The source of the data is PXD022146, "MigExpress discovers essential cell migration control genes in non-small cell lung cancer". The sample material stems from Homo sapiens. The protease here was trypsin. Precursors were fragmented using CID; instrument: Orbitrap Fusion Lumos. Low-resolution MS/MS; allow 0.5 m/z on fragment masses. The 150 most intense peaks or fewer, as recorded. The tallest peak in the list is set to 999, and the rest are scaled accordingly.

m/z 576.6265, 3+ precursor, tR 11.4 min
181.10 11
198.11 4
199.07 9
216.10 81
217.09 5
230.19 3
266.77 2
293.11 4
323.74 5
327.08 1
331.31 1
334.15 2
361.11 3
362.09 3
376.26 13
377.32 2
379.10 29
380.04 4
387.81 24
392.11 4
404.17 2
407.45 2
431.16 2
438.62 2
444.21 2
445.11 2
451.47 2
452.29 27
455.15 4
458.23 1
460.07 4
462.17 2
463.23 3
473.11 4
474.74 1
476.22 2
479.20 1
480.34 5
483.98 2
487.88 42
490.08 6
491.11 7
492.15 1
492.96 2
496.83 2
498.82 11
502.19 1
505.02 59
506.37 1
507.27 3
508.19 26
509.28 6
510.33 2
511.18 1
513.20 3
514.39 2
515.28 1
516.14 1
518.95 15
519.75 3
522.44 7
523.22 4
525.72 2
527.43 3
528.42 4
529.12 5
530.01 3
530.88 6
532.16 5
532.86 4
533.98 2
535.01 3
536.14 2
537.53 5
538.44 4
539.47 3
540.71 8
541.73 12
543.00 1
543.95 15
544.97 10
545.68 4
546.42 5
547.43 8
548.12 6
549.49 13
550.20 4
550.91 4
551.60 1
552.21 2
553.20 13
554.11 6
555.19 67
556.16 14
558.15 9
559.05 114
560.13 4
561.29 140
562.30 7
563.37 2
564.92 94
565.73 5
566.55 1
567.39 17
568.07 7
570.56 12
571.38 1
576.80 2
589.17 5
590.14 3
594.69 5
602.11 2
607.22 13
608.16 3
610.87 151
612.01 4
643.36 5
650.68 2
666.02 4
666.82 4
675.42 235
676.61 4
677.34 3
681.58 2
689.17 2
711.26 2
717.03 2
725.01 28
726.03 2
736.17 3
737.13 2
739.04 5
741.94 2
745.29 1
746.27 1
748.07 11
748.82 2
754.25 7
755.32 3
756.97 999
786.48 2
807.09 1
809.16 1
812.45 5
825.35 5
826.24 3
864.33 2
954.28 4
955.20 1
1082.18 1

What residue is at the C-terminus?
Lysine, written K.

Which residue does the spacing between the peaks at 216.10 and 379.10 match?
Gap: 163.00 | Match: tyrosine (Y) | Residue mass: 163.06

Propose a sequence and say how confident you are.
SQYEVM(ox)AEQNRK(tmt)
Estimated confidence: 99%

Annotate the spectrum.
b(2) (216.10), b(3) (379.10), b(3) 13C (380.04), y(4) 2+ (387.81), y(5) 2+ (452.29), y(6) 2+ (487.88), y(10) 3+ (505.02), b(4) (508.19), b(4) 13C (509.28), y(7) 2+ (561.29), y(8) 2+ (610.87), y(9) 2+ (675.42), y(10) 2+ (756.97)

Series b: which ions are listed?
b2, b3 and b4.

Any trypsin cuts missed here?
Cleavage did not occur after R11; the total is 1.